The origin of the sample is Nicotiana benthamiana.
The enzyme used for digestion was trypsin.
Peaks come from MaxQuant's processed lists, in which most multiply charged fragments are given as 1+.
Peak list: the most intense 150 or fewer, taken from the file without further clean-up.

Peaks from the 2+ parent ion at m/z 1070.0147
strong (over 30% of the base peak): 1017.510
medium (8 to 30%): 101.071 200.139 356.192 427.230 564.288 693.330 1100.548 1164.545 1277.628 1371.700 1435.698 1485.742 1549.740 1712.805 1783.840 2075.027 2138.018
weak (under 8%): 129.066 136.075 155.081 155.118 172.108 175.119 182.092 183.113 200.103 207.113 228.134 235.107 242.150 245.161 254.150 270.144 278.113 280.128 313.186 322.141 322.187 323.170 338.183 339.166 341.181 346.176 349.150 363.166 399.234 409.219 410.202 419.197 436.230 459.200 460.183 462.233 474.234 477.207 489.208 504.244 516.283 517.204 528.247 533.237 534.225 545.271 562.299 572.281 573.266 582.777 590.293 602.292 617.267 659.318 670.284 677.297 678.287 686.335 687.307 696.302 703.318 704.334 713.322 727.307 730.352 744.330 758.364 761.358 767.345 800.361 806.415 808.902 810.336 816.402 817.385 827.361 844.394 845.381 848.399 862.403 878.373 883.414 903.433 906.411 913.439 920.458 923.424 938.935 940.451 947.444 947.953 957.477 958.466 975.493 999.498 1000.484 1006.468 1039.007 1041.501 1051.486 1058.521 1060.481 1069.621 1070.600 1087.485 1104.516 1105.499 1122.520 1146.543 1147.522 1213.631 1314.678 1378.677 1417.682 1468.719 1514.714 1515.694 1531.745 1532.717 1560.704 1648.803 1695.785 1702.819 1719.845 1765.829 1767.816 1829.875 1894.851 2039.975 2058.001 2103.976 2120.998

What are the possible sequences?
NLQAYNGTLM(+15.99)PNIEQNFR (high)

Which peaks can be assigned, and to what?
Imm-Q (101.071), Imm-Y (136.075), internal-QA-CO (172.108), y1 (175.119), internal-QA (200.103), a2 (200.139), internal-AY-CO (207.113), b2 (228.134), internal-AY (235.107), internal-LQ (242.150), internal-YN (278.113), internal-LQA (313.186), y2 (322.187), b3-H2O (338.183), b3-NH3 (339.166), internal-AYN (349.150), b3 (356.192), internal-QAY (363.166), a4 (399.234), b4-H2O (409.219), b4-NH3 (410.202), internal-GTLM(+15.99) (419.197), b4 (427.230), y3 (436.230), internal-QAYN (477.207), a5 (562.299), y4 (564.288), b5-H2O (572.281), b5-NH3 (573.266), y9^2 (582.777), b5 (590.293), b6-NH3 (687.307), y5 (693.330), b6 (704.334), b7-NH3 (744.330), b7 (761.358), y6 (806.415), b8-H2O (844.394), b8-NH3 (845.381), y14-NH3^2 (848.399), b8 (862.403), y15-H2O^2 (883.414), y7-NH3 (903.433), y7 (920.458), y16-H2O^2 (947.444), y16-H2O^2+i (947.953), b9-H2O (957.477), b9-NH3 (958.466), b9 (975.493), y8-H2O (999.498), y8-NH3 (1000.484), y8 (1017.510), b10-CH4SO (1058.521), y9-CH4SO (1100.548), b10-H2O (1104.516), b10-NH3 (1105.499), b10 (1122.520), y9-H2O (1146.543), y9-NH3 (1147.522), y9 (1164.545), y10-CH4SO (1213.631), y10 (1277.628), y11-CH4SO (1314.678), y12-CH4SO (1371.700), y11 (1378.677), y12-H2O (1417.682), y12 (1435.698), y13-CH4SO (1485.742), y13-NH3 (1532.717), y13 (1549.740), y14-CH4SO (1648.803), y14-NH3 (1695.785), y14 (1712.805), y15-CH4SO (1719.845), y15-H2O (1765.829), y15 (1783.840)